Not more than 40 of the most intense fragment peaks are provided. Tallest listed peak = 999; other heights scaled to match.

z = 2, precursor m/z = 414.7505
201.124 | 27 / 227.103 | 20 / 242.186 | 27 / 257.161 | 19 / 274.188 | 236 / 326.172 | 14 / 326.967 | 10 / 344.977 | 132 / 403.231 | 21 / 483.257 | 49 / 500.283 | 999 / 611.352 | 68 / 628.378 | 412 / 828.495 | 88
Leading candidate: SLKPEVR (high, 99%)
Modifications: none
Molecular formula: C36H65N11O11
Calculated monoisotopic mass: 827.4865 Da
Precursor mass error: -0.1 ppm
Backbone bonds with an ion: 4 of 6
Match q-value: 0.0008
Precursor neutral mass: 827.486 Da
Assigned peaks:
201.124 | 27 [b2] / 227.103 | 20 [internal PE] / 242.186 | 27 [internal LK] / 257.161 | 19 [y2-NH3] / 274.188 | 236 [y2] / 326.172 | 14 [internal PEV] / 326.967 | 10 [unknown] / 344.977 | 132 [unknown] / 403.231 | 21 [y3] / 483.257 | 49 [y4-NH3] / 500.283 | 999 [y4] / 611.352 | 68 [y5-NH3] / 628.378 | 412 [y5] / 828.495 | 88 [prec]

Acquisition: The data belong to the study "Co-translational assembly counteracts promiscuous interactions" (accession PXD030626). Organism of origin: Saccharomyces cerevisiae. Sample details: material: affinity pull-down eluate. Cleaved with trypsin. The spectra were recorded on Orbitrap Fusion Lumos. Processing: isotope clusters collapsed and converted to charge 1; other peaks left as measured.